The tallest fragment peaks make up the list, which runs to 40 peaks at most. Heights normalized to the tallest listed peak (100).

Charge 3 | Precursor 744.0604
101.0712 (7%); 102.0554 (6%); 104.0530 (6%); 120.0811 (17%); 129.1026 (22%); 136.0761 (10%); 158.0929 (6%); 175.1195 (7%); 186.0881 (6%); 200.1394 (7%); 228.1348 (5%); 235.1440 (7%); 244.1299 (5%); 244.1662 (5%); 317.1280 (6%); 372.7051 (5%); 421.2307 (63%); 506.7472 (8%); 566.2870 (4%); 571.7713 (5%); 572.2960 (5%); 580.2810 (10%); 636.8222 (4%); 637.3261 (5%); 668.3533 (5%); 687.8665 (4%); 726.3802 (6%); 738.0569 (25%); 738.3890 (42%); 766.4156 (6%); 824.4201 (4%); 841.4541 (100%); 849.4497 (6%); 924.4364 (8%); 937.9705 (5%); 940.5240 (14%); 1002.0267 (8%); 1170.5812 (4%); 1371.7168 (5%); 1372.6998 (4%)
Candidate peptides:
- QVKN(deam)NNPFSFLVPPKESQR, probability 35%
- QVKNN(deam)NPFSFLVPPKESQR, probability 30%
- QVKNNN(deam)PFSFLVPPKESQR, probability 20%
The fragments leave the site open.
Precursor neutral mass: 2229.159 Da
Ion assignments (first sequence): 101.0712: a1 | 102.0554: Imm-E | 120.0811: Imm-F | 158.0929: y1-NH3 | 175.1195: y1 | 200.1394: a2 | 228.1348: b2 | 244.1299: int KN(deam) | 372.7051: y6(2+) | 421.2307: y7(2+) | 506.7472: b9-H2O(2+) | 580.2810: b10-H2O(2+) | 636.8222: b11-H2O(2+) | 637.3261: b11-H2O(2+) iso1 | 668.3533: y17(3+) | 738.0569: precursor-H2O(3+) | 738.3890: precursor-NH3(3+) | 766.4156: y13(2+) | 824.4201: y7-NH3 | 841.4541: y7 | 937.9705: y16(2+) | 940.5240: y8 | 1002.0267: y17(2+) | 1371.7168: b12-H2O | 1372.6998: b12-NH3

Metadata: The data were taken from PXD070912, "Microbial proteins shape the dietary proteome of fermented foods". Experimental condition: material: tempeh; extract: SDS lysate, S-Trap tryptic peptides. The sample was digested using trypsin. Instrument and fragmentation method: Orbitrap Exploris 480, HCD.